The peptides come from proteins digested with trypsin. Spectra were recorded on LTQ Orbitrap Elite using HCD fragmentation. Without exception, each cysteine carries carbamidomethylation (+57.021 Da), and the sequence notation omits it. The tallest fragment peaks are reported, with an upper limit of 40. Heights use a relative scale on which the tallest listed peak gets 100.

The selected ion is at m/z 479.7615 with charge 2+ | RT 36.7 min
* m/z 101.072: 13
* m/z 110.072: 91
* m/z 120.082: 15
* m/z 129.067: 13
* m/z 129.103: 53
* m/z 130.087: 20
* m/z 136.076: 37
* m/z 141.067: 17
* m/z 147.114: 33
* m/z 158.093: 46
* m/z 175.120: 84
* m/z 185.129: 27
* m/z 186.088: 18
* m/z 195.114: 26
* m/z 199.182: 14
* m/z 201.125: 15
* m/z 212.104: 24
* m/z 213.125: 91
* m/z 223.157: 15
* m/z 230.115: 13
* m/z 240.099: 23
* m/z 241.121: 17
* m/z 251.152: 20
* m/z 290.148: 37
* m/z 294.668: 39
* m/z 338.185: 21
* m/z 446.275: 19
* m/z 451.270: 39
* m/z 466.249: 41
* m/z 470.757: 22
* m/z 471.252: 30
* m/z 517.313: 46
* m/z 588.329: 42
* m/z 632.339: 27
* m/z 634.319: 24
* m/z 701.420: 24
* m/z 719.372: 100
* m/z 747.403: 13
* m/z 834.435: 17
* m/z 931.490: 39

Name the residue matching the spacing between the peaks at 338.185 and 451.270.
A difference of 113.085 is observed; it matches leucine or isoleucine (L/I), residue mass 113.084.

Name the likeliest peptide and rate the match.
#1 QEIHLYR (99%)

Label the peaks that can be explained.
101.072 a1 | 110.072 imm. H | 136.076 imm. Y | 158.093 y1-NH3 | 175.120 y1 | 223.157 internal-IH-CO | 230.115 a2 | 240.099 b2-H2O | 251.152 internal-IH | 294.668 y4^2 | 338.185 y2 | 451.270 y3 | 470.757 p-H2O^2 | 471.252 p-NH3^2 | 588.329 y4 | 701.420 y5